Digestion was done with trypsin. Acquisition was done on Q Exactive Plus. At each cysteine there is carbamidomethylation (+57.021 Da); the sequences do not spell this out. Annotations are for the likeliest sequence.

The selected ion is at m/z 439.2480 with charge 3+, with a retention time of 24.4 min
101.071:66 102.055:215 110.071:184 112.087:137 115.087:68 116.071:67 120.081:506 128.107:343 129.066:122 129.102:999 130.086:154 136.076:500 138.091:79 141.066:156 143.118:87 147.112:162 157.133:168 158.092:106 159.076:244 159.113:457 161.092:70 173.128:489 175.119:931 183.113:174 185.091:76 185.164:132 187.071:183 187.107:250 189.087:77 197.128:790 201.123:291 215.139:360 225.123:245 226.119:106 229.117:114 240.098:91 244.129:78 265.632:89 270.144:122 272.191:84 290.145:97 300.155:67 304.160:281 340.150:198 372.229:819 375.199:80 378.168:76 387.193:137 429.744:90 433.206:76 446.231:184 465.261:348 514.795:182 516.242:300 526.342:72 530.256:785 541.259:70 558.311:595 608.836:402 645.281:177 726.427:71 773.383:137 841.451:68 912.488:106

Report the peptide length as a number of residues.
The peptide is 12 residues long.

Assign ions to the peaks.
m/z 102.055: immonium E
m/z 112.087: immonium R-NH3
m/z 158.092: y(1)-NH3
m/z 173.128: a(2)
m/z 175.119: y(1)
m/z 183.113: b(2)-H2O
m/z 201.123: b(2)
m/z 270.144: b(3)-H2O
m/z 272.191: y(4)++
m/z 300.155: AEV internal
m/z 372.229: y(6)++
m/z 429.744: y(7)++
m/z 465.261: y(8)++
m/z 514.795: y(9)++
m/z 526.342: y(4)-NH3
m/z 558.311: y(10)++
m/z 608.836: y(11)++
m/z 726.427: y(6)-NH3
m/z 841.451: y(7)-NH3
m/z 912.488: y(8)-NH3

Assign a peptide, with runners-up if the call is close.
- VTSVADAEVIRR (99%)
Apparently also in the isolation window: ELDAIKDPEER, 3+, precursor 438.89. Ions: y(2) 304.160, y(3) 433.206, y(4) 530.256, y(5) 645.281, y(6) 773.383